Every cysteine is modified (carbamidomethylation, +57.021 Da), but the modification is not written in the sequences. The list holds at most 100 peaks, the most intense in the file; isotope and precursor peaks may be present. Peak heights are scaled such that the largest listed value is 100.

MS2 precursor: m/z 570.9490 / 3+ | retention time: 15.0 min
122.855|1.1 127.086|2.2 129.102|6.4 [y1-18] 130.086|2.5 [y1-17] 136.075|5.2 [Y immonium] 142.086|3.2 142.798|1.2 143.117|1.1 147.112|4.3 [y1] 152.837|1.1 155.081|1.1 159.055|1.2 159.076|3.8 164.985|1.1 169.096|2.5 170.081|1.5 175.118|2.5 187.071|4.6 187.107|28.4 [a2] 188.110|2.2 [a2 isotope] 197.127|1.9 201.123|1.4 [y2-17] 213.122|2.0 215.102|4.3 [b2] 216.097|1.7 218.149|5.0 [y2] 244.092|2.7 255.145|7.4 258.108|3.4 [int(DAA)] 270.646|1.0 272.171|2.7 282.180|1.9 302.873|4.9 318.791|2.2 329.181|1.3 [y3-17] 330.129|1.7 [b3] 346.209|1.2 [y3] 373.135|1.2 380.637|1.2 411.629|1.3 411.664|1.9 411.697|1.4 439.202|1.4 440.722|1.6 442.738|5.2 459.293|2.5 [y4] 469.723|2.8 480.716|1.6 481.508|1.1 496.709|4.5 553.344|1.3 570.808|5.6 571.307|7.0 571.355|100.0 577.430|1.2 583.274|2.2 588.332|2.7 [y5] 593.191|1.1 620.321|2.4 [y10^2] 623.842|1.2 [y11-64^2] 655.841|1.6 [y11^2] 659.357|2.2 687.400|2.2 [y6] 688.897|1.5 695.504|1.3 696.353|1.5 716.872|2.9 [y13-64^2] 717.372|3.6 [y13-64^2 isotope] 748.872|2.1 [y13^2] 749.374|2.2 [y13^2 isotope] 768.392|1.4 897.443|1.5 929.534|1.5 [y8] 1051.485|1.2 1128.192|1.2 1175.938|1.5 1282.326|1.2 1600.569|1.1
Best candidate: DVDAAYM(ox)NKVELQAK (probable, 90%)
Chemical formula: C73H119N19O26S
Error: -2.5 ppm
Share of listed intensity explained: 30%
Precursor neutral mass: 1709.825 Da

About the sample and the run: The specimen is from Mus musculus. Sample details: genotype: wild type; treatment: IgG control pull-down. The digestion used trypsin. The measurements used Q Exactive as the mass spectrometer and HCD for fragmentation.